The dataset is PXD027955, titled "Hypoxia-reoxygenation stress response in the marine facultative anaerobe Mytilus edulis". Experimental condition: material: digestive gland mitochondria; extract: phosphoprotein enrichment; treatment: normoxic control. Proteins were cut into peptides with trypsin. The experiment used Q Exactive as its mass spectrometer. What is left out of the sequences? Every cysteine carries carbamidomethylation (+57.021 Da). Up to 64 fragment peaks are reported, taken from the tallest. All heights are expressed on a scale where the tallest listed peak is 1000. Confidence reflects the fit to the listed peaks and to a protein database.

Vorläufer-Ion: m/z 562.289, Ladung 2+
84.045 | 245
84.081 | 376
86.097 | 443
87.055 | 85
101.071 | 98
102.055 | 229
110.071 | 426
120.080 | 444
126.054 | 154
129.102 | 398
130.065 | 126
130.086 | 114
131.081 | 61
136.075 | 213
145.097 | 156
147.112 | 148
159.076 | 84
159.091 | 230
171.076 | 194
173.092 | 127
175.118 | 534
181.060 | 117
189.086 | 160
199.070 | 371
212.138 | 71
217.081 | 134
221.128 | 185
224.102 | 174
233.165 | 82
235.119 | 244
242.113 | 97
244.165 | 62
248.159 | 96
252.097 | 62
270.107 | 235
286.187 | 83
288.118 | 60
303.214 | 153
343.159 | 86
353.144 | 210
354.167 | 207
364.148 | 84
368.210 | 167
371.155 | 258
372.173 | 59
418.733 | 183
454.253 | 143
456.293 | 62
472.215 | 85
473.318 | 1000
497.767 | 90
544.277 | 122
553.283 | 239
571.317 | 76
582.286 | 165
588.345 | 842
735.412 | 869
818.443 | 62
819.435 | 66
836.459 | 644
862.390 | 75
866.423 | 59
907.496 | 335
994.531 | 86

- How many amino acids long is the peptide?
  Residue count: 10.

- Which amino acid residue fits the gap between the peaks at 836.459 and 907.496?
  The interval measures 71.037 and matches alanine (A), residue mass 71.037.

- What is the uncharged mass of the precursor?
  1122.563 Da, where the mass equals 2 times (m/z − 1.00728).

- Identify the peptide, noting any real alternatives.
  ESATFDGIKR
Chance of being right: 99%

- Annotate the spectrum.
  473.318 = y4; 735.412 = y6; 588.345 = y5; 836.459 = y7; 175.118 = y1; 120.080 = Imm-F; 86.097 = Imm-L/I; 84.081 = Imm-K-NH3; 199.070 = b2-H2O; 907.496 = y8; 371.155 = b4-H2O; 84.045 = Imm-E-H2O; 553.283 = p-H2O 2+; 270.107 = b3-H2O; 102.055 = a1; 418.733 = y7 2+; 368.210 = y6 2+; 189.086 = a2; 145.097 = AT-CO internal; 303.214 = y2; 454.253 = y8 2+; 217.081 = b2; 173.092 = AT internal; 497.767 = y9 2+; 994.531 = y9; 159.076 = SA internal; 364.148 = TFD internal; 286.187 = y2-NH3; 571.317 = y5-NH3; 819.435 = y7-NH3; 456.293 = y4-NH3; 818.443 = y7-H2O; 131.081 = SA-CO internal; 288.118 = b3